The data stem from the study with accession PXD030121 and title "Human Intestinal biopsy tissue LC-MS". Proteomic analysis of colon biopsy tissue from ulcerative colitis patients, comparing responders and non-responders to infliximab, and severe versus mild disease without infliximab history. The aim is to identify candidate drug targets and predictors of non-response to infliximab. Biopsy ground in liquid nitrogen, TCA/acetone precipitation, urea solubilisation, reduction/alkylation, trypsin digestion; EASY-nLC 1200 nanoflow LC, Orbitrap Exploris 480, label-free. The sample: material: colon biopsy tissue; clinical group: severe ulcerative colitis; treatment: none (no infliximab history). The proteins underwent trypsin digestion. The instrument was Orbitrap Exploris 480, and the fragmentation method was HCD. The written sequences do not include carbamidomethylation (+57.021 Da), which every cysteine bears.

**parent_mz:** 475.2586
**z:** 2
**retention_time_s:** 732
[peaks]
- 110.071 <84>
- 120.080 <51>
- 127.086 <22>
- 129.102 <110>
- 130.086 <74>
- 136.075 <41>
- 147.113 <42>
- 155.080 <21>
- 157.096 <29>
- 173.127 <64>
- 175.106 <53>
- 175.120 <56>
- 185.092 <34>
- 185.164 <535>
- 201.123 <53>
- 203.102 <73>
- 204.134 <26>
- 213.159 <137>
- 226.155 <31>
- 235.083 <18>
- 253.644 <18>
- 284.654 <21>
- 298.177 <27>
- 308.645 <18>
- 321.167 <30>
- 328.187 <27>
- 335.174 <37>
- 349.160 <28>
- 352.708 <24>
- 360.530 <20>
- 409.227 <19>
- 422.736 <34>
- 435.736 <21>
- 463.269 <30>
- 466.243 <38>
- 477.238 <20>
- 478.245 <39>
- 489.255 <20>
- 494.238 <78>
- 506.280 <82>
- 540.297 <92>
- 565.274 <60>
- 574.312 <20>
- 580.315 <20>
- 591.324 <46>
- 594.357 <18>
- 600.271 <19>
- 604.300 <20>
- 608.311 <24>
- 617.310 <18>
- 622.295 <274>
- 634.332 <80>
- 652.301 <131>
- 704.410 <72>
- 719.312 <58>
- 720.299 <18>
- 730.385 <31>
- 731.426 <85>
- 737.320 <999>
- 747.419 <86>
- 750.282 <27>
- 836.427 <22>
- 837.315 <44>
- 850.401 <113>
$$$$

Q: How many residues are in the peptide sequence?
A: The peptide has 8 residues.

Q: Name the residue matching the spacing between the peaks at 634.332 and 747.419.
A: The spacing comes out at 113.087. That corresponds to leucine or isoleucine (L/I), residue mass 113.084.

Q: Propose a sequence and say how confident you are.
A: TTLQK(+43.01)MGK
Est. probability: 0.90

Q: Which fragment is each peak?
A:
mz,ion
129.102,y1-H2O
747.419,y6
506.280,y4
634.332,y5
130.086,y1-NH3
203.102,b2
175.106,a2
147.113,y1
335.174,y3
185.092,b2-H2O
730.385,y6-NH3
298.177,b3-H2O
204.134,y2
489.255,y4-NH3
617.310,y5-NH3
253.644,y4(2+)

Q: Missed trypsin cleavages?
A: None.

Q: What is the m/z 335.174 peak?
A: At m/z 335.174: y3, corresponding to the last 3 residues (MGK), charge 1+.

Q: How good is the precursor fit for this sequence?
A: The m/z should be 475.2604 in theory, so the error is -3.8 ppm.

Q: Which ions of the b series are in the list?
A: b2.